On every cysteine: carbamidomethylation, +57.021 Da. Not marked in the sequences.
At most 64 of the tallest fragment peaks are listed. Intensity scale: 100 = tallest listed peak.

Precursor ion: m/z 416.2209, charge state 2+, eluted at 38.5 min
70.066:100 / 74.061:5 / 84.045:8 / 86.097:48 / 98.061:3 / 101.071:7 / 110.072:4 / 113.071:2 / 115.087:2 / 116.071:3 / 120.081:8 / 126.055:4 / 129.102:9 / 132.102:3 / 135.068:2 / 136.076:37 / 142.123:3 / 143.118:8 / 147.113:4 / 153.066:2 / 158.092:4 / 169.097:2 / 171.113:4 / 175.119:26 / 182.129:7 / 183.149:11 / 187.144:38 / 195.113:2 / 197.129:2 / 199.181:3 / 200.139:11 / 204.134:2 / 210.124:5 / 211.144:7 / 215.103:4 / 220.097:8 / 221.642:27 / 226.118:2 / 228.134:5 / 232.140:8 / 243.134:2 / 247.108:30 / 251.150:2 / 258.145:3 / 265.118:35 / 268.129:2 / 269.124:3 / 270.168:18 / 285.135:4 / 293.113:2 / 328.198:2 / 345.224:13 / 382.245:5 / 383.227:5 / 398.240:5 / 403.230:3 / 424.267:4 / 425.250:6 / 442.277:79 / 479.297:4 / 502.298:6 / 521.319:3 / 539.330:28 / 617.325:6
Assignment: EYPPLGR (0.98)
Chemical formula: C38H58N10O11 | Theoretical neutral mass: 830.4287 Da | Intensity explained: 67% | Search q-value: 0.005 | Protein: Elongation factor 1-alpha (TEF1, P02994) | Residues: 415-421 | Cleavage: one end was not made by the enzyme | Order not fixed by the main ion series: E1-Y2
Fragment ions: P immonium (70.066), E-H2O immonium (84.045), L/I immonium (86.097), Y immonium (136.076), int(LG-CO) (143.118), y1-NH3 (158.092), int(LG) (171.113), y1 (175.119), int(PL-CO) (183.149), int(PP) (195.113), int(PL) (211.144), y4^2+ (221.642), y2 (232.140), a2 (265.118), y5^2+ (270.168), b2 (293.113), y3-NH3 (328.198), y3 (345.224), y4-H2O (424.267), y4-NH3 (425.250), y4 (442.277), y5 (539.330)

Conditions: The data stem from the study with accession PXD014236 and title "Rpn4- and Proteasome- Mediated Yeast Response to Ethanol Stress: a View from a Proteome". This sample is of Saccharomyces cerevisiae origin. Baker's yeast strains (wild type, RPN4 deletion, and reduced-proteasome PRE1 promoter mutant) were exposed briefly to ethanol. The proteomes were compared to see how the ubiquitin-proteasome system and Rpn4 shape the ethanol stress response. Experimental condition: medium: YPD. Digestion enzyme: trypsin. Spectra were acquired on Q Exactive HF.